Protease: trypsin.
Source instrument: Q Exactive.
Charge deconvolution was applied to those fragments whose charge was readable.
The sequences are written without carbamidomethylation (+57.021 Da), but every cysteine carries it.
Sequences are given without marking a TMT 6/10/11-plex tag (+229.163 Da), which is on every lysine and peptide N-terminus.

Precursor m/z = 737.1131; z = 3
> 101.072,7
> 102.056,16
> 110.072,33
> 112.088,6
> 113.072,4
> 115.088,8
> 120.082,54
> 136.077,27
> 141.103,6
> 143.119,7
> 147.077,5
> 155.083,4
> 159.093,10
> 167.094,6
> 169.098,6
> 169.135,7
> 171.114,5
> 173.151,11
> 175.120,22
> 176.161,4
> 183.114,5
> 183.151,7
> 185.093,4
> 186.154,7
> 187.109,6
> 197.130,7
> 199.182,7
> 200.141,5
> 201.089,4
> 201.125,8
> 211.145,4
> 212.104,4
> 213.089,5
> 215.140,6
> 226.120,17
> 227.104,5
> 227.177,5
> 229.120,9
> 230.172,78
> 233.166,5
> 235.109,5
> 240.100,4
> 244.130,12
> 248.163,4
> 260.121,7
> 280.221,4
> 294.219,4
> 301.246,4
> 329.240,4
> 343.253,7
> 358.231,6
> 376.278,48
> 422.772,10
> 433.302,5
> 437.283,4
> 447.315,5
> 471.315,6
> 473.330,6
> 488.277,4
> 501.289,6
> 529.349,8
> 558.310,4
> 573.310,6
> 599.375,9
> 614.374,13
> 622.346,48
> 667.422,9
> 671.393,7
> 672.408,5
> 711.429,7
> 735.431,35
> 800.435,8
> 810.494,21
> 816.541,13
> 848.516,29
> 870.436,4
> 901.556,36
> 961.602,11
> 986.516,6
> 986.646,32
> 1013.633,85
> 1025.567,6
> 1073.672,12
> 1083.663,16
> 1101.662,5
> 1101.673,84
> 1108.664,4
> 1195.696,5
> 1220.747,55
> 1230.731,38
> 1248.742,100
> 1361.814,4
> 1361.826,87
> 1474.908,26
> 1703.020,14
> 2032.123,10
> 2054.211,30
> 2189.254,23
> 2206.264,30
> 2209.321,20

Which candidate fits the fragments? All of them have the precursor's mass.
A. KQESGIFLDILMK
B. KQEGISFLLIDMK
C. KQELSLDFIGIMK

Best fit: B

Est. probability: 0.99
Labelled peaks:
- 101.072: immonium Q
- 102.056: immonium E
- 120.082: immonium F
- 230.172: cleaved tag
- 294.219: b1++
- 376.278: y1
- 422.772: b3++
- 622.346: y3
- 672.408: b8-H2O++
- 735.431: y4
- 816.541: a3
- 848.516: y5
- 901.556: b4
- 961.602: y6
- 1073.672: a6
- 1083.663: b6-H2O
- 1101.662: b6
- 1108.664: y7
- 1195.696: y8
- 1220.747: a7
- 1230.731: b7-H2O
- 1248.742: b7
- 1361.814: b8
- 1474.908: b9
- 1703.020: b11
- 2209.321: p